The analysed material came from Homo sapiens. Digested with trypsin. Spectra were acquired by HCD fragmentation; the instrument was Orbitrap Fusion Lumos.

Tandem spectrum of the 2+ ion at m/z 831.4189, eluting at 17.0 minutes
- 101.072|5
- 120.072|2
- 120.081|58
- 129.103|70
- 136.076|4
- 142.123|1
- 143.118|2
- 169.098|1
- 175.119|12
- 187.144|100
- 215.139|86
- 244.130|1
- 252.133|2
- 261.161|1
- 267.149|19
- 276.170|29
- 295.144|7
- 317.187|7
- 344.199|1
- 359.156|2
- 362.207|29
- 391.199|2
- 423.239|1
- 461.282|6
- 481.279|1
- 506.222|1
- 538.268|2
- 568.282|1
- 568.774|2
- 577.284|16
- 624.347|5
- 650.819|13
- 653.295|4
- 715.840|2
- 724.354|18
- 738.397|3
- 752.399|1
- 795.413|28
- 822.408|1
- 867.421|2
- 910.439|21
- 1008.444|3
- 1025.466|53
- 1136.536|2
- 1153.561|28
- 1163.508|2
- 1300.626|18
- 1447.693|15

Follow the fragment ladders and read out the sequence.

Charge 2+ and m/z 831.4189 put the neutral mass of the precursor at 1660.823 Da.

y-ion series, C-terminus onward, starting at 19.018 (water plus a proton):
y1 175.119: +156.101 = R
y2 276.170: +101.051 = T
y3 461.282: +185.112 = K(+57.02)
y4 624.347: +163.065 = Y
y5 738.397: +114.050 = N
y6 795.413: +57.016 = G
y7 910.439: +115.026 = D
y8 1025.466: +115.027 = D
y9 1153.561: +128.095 = K
y10 1300.626: +147.065 = F
y11 1447.693: +147.067 = F
Last y ion to MH+: 214.14 = a gap that fits L/I + T (order open)

Start at 1.007 (a proton) and follow the b series from the N-terminus:
b2 215.139: +214.132 = a gap that fits L/I + T (order open)
b3 362.207: +147.068 = F
b? 752.399: +390.192 = a stretch of undetermined residues
b? 867.421: +115.022 = D

The steps fix <214.132>FFKDDGNYK(+57.02)TR, where a mass stands for residues that they leave open.

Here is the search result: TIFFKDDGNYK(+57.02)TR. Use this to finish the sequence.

214.132: TI, 214.132 by calculation
Total: 1660.821 Da calculated, 1660.823 Da from the precursor.

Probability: 90%
Identified fragments: 120.081 [Imm-F] | 136.076 [Imm-Y] | 175.119 [y1] | 187.144 [a2] | 215.139 [b2] | 244.130 [KD internal] | 261.161 [IF internal] | 267.149 [FF-CO internal] | 276.170 [y2] | 295.144 [FF internal] | 344.199 [b3-H2O] | 359.156 [KDD internal] | 362.207 [b3] | 391.199 [FKD internal] | 423.239 [FFK internal] | 461.282 [y3] | 506.222 [FKDD internal] | 538.268 [FFKD internal] | 568.282 [y9-H2O²⁺] | 568.774 [y9-NH3²⁺] | 577.284 [y9²⁺] | 624.347 [y4] | 650.819 [y10²⁺] | 715.840 [y11-NH3²⁺] | 724.354 [y11²⁺] | 738.397 [y5] | 752.399 [b6] | 795.413 [y6] | 822.408 [precursor-H2O²⁺] | 867.421 [b7] | 910.439 [y7] | 1008.444 [y8-NH3] | 1025.466 [y8] | 1136.536 [y9-NH3] | 1153.561 [y9] | 1300.626 [y10] | 1447.693 [y11]